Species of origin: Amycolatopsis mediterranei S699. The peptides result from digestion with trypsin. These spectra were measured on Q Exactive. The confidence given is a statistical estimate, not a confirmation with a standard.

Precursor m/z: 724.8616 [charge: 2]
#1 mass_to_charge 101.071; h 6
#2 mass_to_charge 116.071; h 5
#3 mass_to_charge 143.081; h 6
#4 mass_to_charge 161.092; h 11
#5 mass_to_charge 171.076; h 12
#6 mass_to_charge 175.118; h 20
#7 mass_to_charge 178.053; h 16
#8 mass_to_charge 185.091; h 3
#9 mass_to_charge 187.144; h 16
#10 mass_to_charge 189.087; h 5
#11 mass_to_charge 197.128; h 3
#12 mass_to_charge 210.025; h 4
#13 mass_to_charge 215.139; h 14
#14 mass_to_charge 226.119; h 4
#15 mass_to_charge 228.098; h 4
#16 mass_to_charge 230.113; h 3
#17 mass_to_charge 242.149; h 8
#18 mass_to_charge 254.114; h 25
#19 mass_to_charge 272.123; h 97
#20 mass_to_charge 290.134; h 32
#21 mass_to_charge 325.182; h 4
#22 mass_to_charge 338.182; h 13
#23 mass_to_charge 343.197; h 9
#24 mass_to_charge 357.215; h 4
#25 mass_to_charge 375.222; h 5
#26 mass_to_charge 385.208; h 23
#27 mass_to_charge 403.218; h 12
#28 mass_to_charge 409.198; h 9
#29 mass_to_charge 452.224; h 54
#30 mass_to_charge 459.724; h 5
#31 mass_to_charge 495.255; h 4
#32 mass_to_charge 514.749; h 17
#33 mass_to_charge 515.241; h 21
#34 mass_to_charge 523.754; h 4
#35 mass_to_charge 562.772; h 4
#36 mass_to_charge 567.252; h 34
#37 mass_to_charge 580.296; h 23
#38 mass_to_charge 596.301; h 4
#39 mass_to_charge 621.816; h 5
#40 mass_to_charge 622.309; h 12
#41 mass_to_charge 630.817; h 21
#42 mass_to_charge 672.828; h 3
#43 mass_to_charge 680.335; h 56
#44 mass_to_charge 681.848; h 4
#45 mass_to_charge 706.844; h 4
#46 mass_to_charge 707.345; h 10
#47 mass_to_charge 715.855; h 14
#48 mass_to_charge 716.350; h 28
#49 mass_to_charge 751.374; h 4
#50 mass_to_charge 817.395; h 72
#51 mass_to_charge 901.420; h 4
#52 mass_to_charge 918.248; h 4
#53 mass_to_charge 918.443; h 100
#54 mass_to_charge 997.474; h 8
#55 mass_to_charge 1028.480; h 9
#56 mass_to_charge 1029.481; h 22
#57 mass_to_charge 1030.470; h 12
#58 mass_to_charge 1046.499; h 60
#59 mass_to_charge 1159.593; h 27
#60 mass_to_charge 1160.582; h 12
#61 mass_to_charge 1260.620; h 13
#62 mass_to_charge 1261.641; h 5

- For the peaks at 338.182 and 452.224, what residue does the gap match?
  The residue matching the gap of 114.042 is asparagine (N), residue mass 114.043.

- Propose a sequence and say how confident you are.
  #1 STTLQTHLDNYR (very high)

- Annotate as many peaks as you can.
  101.071 = immonium Q, 161.092 = a2+, 171.076 = b2-H2O+, 175.118 = y1+, 187.144 = internal-TL-CO, 189.087 = b2+, 197.128 = internal-TL-H2O, 215.139 = internal-TL, 230.113 = internal-QT, 242.149 = internal-LQ, 272.123 = b3-H2O+, 290.134 = b3+, 338.182 = y2+, 343.197 = internal-TLQ, 375.222 = a4+, 385.208 = b4-H2O+, 403.218 = b4+, 409.198 = y6++, 452.224 = y3+, 459.724 = y7++, 514.749 = y8-H2O++, 515.241 = y8-NH3++, 523.754 = y8++, 567.252 = y4+, 580.296 = y9++, 621.816 = y10-H2O++, 622.309 = y10-NH3++, 630.817 = y10++, 672.828 = y11-NH3++, 680.335 = y5+, 715.855 = p-H2O++, 716.350 = p-NH3++, 751.374 = b7-H2O+, 817.395 = y6+, 901.420 = y7-NH3+, 918.443 = y7+, 1028.480 = y8-H2O+, 1029.481 = y8-NH3+, 1046.499 = y8+, 1159.593 = y9+, 1260.620 = y10+

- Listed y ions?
  y1, y2, y3, y4, y5, y6, y7, y8, y9 and y10.

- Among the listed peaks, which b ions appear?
  b2, b3 and b4.

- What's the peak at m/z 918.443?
  The signal at m/z 918.443 corresponds to y7+, namely the last 7 residues (THLDNYR), charge 1+.